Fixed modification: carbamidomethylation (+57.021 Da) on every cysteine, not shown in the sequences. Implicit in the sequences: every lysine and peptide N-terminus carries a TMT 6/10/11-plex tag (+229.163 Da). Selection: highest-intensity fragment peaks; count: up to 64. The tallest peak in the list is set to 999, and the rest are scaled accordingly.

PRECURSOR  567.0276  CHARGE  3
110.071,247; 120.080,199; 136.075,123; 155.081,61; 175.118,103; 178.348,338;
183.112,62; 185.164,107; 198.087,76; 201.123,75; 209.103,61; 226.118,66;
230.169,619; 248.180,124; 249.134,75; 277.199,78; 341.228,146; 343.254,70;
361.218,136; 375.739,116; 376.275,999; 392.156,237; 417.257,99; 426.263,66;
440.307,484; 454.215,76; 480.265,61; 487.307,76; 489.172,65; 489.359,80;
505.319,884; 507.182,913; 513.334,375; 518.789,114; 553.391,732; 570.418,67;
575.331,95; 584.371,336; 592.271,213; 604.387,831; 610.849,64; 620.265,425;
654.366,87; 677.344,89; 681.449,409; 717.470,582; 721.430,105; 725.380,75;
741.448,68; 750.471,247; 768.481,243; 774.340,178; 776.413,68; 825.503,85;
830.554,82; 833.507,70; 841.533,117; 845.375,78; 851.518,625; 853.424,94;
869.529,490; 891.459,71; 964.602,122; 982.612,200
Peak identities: y1 376.28 | y2 505.32 | y3 604.39 | y4 717.47 | y5 830.55 | b2 440.31 | b3 553.39 | b4 681.45 | b5 768.48 | b6 869.53 | b7 982.61 | y2-H2O 487.31 | b5-H2O 750.47 | b6-H2O 851.52 | b7-H2O 964.60 | a6 841.53 | whole tag 230.17
Candidate peptides:
* PLLQSTIIVEK: confident
Mods: only the fixed ones; Formula: C73[13C]8H141N15[15N]2O21; Monoisotopic mass: 1698.0697 Da; Intensity explained: 54%; Bond coverage: 9 of 10; Measured neutral mass: 1698.061 Da

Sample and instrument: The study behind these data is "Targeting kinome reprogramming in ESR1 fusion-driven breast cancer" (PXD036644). Species in the dataset: Homo sapiens and Mus musculus. Recorded for this sample: material: patient-derived xenograft tumor; clinical group: ER-positive breast cancer; fraction: 04. Enzyme used for proteolysis: trypsin. Spectra were acquired by HCD fragmentation; the instrument was LTQ Orbitrap.